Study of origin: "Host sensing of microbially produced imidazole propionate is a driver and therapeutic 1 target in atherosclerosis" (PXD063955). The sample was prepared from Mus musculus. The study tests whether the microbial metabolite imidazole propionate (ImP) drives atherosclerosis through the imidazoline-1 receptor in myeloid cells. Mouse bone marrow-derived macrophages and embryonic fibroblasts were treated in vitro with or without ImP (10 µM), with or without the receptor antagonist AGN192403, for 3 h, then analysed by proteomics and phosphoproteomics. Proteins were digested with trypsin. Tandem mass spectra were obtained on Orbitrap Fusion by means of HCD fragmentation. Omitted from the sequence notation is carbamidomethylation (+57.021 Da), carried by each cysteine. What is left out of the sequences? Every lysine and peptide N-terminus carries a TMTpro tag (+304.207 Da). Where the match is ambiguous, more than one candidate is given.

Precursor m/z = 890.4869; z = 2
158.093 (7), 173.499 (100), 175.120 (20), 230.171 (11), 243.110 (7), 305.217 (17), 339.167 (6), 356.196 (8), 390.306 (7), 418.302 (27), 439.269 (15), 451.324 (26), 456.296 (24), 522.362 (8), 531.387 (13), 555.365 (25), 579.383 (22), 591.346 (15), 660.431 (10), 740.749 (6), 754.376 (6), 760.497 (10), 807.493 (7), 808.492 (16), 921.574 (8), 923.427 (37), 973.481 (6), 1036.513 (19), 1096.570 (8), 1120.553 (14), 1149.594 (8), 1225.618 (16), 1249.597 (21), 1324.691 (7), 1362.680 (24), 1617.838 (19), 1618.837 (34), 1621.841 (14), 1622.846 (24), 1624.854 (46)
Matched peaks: y1 at 175.120; y4 at 456.296; y5 at 555.365; y8 at 973.481; y9 at 1120.553; y10 at 1249.597; y11 at 1362.680; b1 at 418.302; b2 at 531.387; b3 at 660.431; b4 at 807.493; b6 at 1096.570; b7 at 1225.618; b8 at 1324.691; y1-NH3 at 158.093; y4-NH3 at 439.269; a1 at 390.306; tag ion at 305.217
Matches:
#1 LIEFCEEVPALR	99%
PTMs: only the fixed ones | Precursor error: +1.7 ppm | Share of listed intensity explained: 37% | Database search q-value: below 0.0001 | Species: Mus musculus